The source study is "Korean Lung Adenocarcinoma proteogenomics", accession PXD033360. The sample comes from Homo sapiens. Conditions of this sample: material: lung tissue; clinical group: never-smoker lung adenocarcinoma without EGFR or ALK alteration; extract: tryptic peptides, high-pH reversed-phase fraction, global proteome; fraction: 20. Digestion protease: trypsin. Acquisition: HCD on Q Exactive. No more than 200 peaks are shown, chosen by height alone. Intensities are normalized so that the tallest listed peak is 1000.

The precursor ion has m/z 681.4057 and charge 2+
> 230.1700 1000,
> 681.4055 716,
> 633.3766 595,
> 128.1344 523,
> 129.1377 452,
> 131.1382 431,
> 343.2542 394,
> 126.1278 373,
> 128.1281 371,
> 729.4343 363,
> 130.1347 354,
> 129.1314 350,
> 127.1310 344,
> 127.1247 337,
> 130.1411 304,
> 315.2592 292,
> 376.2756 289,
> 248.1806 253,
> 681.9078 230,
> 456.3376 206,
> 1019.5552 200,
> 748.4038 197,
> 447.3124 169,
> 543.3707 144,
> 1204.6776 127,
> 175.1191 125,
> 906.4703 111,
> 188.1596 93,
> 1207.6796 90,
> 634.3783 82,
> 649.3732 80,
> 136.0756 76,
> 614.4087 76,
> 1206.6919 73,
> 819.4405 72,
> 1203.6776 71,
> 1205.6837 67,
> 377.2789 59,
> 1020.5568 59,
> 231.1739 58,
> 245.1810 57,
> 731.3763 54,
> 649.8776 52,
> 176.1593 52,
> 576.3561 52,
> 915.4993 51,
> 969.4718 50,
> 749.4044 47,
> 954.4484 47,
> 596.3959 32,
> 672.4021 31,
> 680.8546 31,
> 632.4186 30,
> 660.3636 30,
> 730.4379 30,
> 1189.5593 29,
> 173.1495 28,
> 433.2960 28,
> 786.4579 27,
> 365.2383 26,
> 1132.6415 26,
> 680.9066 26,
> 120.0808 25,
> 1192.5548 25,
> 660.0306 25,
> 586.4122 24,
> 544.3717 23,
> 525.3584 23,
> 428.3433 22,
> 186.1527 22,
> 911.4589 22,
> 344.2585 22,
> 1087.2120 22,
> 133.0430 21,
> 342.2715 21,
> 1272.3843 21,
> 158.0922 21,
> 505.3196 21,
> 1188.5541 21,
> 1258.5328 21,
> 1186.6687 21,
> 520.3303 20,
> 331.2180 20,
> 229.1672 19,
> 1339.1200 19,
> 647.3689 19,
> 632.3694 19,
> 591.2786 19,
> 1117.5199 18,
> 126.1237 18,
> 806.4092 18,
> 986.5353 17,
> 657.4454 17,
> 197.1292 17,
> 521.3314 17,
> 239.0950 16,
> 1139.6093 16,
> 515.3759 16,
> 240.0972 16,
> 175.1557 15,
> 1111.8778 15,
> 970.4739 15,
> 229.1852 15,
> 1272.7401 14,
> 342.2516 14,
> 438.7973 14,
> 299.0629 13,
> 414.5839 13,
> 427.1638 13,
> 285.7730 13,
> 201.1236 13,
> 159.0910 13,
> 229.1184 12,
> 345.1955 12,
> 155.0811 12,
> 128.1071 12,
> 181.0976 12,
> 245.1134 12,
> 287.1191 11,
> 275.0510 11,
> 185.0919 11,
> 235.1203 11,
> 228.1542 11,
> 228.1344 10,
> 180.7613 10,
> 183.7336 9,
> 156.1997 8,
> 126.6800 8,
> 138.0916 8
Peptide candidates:
1. (+229.16)-ILSAN(+0.98)GEAK(+229.16), probability 0.99
Mods: a TMT 6/10/11-plex tag on the N-terminus, deamidation on N5 and a TMT 6/10/11-plex tag on K9
Elemental formula: C54[13C]8H106N12[15N]2O19
Calculated mass: 1360.7968 Da
Intensity explained: 79%
Bonds covered: 8 of 8
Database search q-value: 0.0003
Protein: Plasma membrane calcium-transporting ATPase 1 (ATP2B1, P20020)
Species: Homo sapiens
Peak assignments:
tag ion 230.17
parent²⁺ 681.41
y4 633.38
reporter 128.13
reporter 129.14
reporter 131.14
b1 343.25
reporter 126.13
reporter 128.13
b5 729.43
reporter 130.13
reporter 129.13
reporter 127.13
reporter 127.12
reporter 130.14
a1 315.26
y1 376.28
parent²⁺ M+1 681.91
b2 456.34
y8 1019.56
y5 748.40
y2 447.31
b3 543.37
y7 906.47
y4 M+1 634.38
b4 614.41
y6 819.44
y1 M+1 377.28
y8 M+1 1020.56
tag ion M+1 231.17
y5-NH3 731.38
y3 576.36
b7 915.50
y5 M+1 749.40
b4-H2O 596.40
parent-H2O²⁺ 672.40
b5 M+1 730.44
b6 786.46
a4 586.41
b3 M+1 544.37
b3-H2O 525.36
a2 428.34
b1 M+1 344.26
reporter 126.12
b8 986.54
a3 515.38
internal LS 201.12